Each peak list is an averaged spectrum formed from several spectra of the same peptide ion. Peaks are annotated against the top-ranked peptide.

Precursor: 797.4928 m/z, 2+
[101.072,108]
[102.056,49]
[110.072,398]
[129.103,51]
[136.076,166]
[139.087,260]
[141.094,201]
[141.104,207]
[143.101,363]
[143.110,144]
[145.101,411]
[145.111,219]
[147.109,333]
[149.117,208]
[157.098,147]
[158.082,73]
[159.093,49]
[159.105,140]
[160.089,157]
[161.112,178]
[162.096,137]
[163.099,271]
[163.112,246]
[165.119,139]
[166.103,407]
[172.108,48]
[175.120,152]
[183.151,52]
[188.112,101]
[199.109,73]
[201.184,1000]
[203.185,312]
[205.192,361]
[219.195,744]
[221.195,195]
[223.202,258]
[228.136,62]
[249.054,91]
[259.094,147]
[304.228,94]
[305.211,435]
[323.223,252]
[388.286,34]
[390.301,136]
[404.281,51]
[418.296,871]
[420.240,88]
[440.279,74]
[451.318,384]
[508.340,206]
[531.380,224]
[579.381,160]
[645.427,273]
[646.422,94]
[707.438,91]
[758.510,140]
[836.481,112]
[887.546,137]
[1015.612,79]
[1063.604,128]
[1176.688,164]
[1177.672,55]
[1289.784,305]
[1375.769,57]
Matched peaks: y1 451.32, y2 508.34, y3 579.38, y4 707.44, y5 836.48, y7 1063.60, y8 1176.69, b1 418.30, b2 531.38, b3 645.43, b4 758.51, b5 887.55, b6 1015.61, a1 390.30, immonium Q 101.07, immonium E 102.06, intact tag 305.21, b3 isotope 646.42, y8 isotope 1177.67
What it could be:
  [+304.2054]-LLNLEQAGK[+304.2054] | 99%
Elemental formula: C57[13C]14H124N18[15N]2O20 | Monoisotopic mass: 1592.9711 Da | Backbone bonds with an ion: 8 of 8 | From protein: Outer membrane protein assembly factor BamC (bamC, P0A903) | Species: Escherichia coli | Stretches of unproven order: none

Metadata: The origin of the sample is Escherichia coli. Fragmentation technique: HCD.